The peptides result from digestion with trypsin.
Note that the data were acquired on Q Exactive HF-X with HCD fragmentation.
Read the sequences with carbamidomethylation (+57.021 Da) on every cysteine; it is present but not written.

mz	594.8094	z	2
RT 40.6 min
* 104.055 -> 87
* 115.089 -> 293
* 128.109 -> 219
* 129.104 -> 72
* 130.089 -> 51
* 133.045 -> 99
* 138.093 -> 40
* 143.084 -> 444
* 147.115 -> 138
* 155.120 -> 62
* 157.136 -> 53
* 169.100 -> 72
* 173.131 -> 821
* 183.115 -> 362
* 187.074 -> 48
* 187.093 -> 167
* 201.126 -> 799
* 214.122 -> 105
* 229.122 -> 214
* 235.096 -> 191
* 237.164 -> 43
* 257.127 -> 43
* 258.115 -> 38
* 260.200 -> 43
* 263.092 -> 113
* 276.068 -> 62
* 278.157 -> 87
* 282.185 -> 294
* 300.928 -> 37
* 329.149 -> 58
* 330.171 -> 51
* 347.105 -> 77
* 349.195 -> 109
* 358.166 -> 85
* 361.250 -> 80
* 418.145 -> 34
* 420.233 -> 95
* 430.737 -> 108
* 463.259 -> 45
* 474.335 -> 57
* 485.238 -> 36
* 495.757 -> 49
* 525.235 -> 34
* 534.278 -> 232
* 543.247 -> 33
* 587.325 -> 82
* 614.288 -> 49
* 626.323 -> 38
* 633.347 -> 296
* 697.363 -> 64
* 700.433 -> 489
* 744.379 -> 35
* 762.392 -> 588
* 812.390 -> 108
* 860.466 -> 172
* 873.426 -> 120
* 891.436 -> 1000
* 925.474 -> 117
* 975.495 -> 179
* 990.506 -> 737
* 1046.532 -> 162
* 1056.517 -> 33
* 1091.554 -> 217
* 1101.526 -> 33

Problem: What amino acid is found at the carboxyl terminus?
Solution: It is lysine (K).

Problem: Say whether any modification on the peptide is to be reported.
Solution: The answer is no.

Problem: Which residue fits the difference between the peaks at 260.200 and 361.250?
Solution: Gap: 101.050 | Match: threonine (T) | Residue mass: 101.048

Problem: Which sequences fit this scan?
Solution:
#1 AAADCPELTLK (secure, 99%)

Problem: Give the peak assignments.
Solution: 147.115 y1, 260.200 y2, 361.250 y3, 474.335 y4, 700.433 y6, 860.466 y7, 430.737 y7^2, 975.495 y8, 1046.532 y9, 143.084 b2, 214.122 b3, 329.149 b4, 129.104 y1-H2O, 130.089 y1-NH3, 115.089 a2, 347.105 ADC internal, 418.145 AADC internal, 133.045 imm C(cam)

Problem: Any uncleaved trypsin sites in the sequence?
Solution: None present.

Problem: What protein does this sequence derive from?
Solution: Acyl--CoA ligase (CNY62_06000, A0A1D2KGC6, Brochothrix thermosphacta), residues 128 to 138 (shared; other genes: 1).

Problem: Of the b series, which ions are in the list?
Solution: b2, b3 and b4.